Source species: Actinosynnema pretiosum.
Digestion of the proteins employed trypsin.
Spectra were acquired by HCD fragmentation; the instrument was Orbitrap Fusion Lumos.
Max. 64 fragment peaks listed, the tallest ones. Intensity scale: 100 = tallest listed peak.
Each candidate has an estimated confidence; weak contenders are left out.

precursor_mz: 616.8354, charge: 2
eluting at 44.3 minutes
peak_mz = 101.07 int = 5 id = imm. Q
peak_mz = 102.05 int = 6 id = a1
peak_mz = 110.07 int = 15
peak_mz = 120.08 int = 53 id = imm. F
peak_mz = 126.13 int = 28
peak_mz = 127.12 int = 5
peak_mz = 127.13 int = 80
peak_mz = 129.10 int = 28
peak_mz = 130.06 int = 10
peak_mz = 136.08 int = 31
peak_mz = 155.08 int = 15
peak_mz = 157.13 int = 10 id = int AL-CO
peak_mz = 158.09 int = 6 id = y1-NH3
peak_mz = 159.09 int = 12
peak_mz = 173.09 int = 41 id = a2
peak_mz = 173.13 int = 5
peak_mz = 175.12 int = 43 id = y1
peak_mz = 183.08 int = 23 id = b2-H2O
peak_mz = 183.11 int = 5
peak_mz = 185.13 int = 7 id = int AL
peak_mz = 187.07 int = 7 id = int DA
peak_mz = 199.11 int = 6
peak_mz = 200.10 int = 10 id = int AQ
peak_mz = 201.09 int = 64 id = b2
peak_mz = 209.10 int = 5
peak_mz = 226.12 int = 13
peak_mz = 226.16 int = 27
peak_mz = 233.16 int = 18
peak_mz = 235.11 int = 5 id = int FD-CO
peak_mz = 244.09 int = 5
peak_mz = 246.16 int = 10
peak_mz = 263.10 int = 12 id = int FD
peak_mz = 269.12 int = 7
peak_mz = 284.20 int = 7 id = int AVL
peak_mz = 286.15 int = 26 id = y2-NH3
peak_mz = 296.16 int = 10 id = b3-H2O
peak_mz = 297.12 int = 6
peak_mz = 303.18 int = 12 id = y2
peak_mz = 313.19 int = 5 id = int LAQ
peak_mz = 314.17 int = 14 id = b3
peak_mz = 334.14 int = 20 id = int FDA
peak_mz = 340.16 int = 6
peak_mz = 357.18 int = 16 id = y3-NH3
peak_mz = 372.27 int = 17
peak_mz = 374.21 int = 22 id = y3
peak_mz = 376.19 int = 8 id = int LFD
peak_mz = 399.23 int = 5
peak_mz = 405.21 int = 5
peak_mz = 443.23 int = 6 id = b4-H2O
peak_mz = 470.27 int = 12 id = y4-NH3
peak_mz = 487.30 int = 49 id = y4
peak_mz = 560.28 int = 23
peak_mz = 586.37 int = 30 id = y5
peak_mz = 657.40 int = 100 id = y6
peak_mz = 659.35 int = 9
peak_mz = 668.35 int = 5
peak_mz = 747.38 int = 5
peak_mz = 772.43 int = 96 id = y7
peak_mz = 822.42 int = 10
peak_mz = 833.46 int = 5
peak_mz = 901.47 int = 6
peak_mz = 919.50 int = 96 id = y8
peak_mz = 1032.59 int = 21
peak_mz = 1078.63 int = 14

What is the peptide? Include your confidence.
* EALFDAVLAQR | confident

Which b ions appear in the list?
b2 and b3.